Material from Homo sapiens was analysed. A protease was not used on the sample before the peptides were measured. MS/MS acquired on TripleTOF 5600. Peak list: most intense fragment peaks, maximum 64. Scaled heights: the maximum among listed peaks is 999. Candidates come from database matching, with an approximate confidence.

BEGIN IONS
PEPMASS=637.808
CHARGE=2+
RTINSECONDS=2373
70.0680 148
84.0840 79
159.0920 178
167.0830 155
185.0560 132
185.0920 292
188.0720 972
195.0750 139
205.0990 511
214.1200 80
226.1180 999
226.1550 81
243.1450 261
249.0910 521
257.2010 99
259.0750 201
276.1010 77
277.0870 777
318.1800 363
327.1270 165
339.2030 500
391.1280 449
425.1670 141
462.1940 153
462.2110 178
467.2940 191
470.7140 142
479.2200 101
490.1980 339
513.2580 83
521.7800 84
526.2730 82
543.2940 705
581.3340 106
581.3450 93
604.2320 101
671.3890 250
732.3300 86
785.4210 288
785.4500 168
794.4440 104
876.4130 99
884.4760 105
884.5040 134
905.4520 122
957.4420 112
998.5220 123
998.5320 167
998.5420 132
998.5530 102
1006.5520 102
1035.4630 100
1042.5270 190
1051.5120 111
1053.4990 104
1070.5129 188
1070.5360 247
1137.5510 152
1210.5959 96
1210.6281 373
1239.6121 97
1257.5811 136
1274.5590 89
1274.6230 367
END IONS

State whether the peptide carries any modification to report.
Yes. Modification(s): oxidation on M1.

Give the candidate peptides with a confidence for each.
1) M[Oxidation]ENVNKPQLW [0.90]

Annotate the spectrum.
226.1180: internal PQ, 277.0870: b2, 543.2940: y4, 249.0910: a2, 205.0990: y1, 339.2030: internal PQL, 391.1280: b3, 1274.6230: precursor, 318.1800: y2, 490.1980: b4, 785.4210: y6, 243.1450: internal NK, 671.3890: y5, 1070.5360: b9, 259.0750: b2-H2O, 467.2940: internal KPQL, 159.0920: W immonium, 327.1270: b3-CH4SO, 70.0680: P immonium, 470.7140: b8-NH3++, 884.5040: y7, 998.5420: y8, 957.4420: b8, 1053.4990: b9-NH3, 604.2320: b5, 479.2200: b8++, 732.3300: b6, 526.2730: y4-NH3, 226.1550: internal KP, 214.1200: internal NV

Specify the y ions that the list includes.
y1, y2, y4, y5, y6, y7 and y8.